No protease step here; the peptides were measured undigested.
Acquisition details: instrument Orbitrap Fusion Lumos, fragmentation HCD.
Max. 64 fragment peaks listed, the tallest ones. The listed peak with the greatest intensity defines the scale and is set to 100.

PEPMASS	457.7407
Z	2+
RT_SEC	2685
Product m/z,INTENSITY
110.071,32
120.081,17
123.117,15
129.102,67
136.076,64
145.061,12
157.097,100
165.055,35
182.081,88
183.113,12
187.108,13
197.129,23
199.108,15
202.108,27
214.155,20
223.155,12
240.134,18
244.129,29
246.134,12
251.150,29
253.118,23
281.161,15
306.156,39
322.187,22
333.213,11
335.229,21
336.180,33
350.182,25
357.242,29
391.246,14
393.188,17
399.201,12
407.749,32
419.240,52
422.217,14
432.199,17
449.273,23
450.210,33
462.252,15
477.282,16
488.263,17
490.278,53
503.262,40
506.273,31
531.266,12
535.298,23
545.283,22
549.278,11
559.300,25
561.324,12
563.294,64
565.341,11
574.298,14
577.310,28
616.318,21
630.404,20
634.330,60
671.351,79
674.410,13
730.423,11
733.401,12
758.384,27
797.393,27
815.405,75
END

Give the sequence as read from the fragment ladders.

A neutral mass of 913.467 Da follows from the precursor at m/z 457.7407 with charge 2+.

For the y series, read from the C-terminus and start from water plus a proton (19.018):
y1 182.081: +163.063 = Y
y2 253.118: +71.037 = A
y4 503.262: +250.144 = maybe H + L/I; order not shown
y5 574.298: +71.036 = A
y6 671.351: +97.053 = P
y7 758.384: +87.033 = S
y8 815.405: +57.021 = G
Gap between the last y ion and the whole peptide (MH+): 99.07 = V

Starting from a proton (1.007), the b series reads from the N-terminus:
b? 157.097: +156.090 = maybe R, or G + V; order not shown
b? 244.129: +87.032 = S
b? 549.278: +305.149 = residues left unassigned
b? 733.401: +184.123 = maybe A + L/I; order not shown
What is left from the last b ion to MH+ less water: 163.06 = Y

Given the precursor mass, the b ion at 549.278 and the y ion at 503.262 break bonds that are 137.06 apart: H
Given the precursor mass, the b ion at 549.278 and the y ion at 253.118 break bonds that are 113.09 apart: L/I

For the matched peptide, VGSPAHLAY, the calculated mass is 913.466 Da. The ladders do not distinguish L from I.

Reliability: firm, 99%
Explained peaks: 110.071 [H immonium], 129.102 [a2], 136.076 [Y immonium], 145.061 [internal-GS], 157.097 [b2], 182.081 [y1], 223.155 [internal-HL-CO], 244.129 [b3], 251.150 [internal-HL], 253.118 [y2], 306.156 [internal-PAH], 322.187 [internal-AHL], 336.180 [y6^2], 393.188 [internal-SPAH], 399.201 [y8-H2O^2], 419.240 [internal-PAHL], 490.278 [internal-PAHLA], 503.262 [y4], 531.266 [b6-H2O], 549.278 [b6], 574.298 [y5], 671.351 [y6], 733.401 [b8], 758.384 [y7], 797.393 [y8-H2O], 815.405 [y8]